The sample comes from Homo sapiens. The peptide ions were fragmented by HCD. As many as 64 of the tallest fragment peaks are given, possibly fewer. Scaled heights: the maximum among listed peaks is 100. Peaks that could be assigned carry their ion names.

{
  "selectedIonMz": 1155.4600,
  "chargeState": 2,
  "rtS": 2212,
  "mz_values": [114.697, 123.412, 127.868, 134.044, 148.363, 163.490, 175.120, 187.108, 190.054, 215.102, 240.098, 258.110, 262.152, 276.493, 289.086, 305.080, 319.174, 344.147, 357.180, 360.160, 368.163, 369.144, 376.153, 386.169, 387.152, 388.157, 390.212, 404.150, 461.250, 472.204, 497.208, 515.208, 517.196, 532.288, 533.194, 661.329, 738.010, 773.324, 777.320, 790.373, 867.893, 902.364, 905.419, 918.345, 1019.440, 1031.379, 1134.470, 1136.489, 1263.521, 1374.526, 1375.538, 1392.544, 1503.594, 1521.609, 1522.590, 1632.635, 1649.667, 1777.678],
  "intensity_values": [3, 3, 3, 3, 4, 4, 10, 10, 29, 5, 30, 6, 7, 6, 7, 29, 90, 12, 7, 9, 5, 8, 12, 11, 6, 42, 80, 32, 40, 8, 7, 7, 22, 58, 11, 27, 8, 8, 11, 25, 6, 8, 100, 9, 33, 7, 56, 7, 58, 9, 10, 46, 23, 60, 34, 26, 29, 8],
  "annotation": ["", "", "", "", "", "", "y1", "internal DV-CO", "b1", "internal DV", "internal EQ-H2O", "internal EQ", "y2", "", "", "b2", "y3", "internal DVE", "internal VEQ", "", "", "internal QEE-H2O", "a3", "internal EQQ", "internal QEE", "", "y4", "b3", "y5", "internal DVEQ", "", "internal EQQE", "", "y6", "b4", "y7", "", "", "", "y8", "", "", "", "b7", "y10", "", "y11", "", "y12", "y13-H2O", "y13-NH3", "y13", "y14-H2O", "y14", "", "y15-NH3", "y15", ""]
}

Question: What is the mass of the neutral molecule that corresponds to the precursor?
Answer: The expression (m/z − 1.00728) × 2 evaluates to 2308.905 Da.

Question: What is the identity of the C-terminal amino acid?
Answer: Arginine (R)

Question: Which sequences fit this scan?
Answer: (ac)-M(ox)DVEQQEEEDNDEEAAAGSR
Match confidence: firm
Alternatives: none

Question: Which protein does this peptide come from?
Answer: BLOC-1-related complex subunit 6 (BORCS6, Q96GS4), residues 135 to 154.